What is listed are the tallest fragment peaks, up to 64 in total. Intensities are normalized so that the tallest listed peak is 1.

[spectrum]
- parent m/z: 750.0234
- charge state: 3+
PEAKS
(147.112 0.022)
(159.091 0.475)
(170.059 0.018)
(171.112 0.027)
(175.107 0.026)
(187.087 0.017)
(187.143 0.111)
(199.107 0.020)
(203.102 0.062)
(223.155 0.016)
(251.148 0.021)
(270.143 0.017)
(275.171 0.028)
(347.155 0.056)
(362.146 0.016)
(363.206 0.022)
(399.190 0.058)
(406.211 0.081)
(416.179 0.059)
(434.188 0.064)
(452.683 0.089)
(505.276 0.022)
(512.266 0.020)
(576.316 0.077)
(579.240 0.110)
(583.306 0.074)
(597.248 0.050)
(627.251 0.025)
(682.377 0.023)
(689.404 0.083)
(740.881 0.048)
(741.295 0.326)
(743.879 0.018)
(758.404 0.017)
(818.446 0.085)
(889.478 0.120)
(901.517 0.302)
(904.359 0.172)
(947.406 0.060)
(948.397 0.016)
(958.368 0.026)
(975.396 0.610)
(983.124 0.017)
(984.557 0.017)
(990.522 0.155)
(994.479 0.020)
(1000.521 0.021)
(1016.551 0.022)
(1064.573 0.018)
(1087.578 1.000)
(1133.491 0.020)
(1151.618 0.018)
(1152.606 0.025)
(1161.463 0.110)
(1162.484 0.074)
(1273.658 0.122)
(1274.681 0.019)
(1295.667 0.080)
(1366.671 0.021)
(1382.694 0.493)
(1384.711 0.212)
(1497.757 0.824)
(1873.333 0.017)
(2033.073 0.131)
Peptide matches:
- HLCGDTNYAWPTAEIAVMGAK: 0.90
Protein match: Propionyl-CoA carboxylase beta chain, mitochondrial (PCCB, P05166)
Location: 446-466
Peak labels: {"147.112": "y1", "159.091": "imm(W)", "171.112": "AV internal", "199.107": "PT internal", "223.155": "a2", "251.148": "b2", "270.143": "PTA internal", "275.171": "y3", "362.146": "b7-18^2+", "406.211": "y4", "452.683": "b8^2+", "505.276": "y5", "512.266": "PTAEI internal", "576.316": "y6", "583.306": "PTAEIA internal", "627.251": "b6", "689.404": "y7", "741.295": "b7", "818.446": "y8", "889.478": "y9", "904.359": "b8", "947.406": "a9", "958.368": "b9-17", "975.396": "b9", "990.522": "y10", "1087.578": "y11", "1161.463": "b10", "1273.658": "y12"}

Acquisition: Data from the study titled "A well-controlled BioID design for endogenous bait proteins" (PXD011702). Organism of origin: Homo sapiens. Sample details: strain: HCT116; material: cells; treatment: doxorubicin and biotin; dose: doxorubicin 1 µM; biotin 50 µM; time: 24 h; medium: McCoy's 5A with dialyzed FBS; extract: streptavidin enrichment of biotinylated proteins. Proteins were digested with trypsin. Spectra were acquired on Q Exactive. Processing: isotope clusters collapsed and converted to charge 1; other peaks left as measured.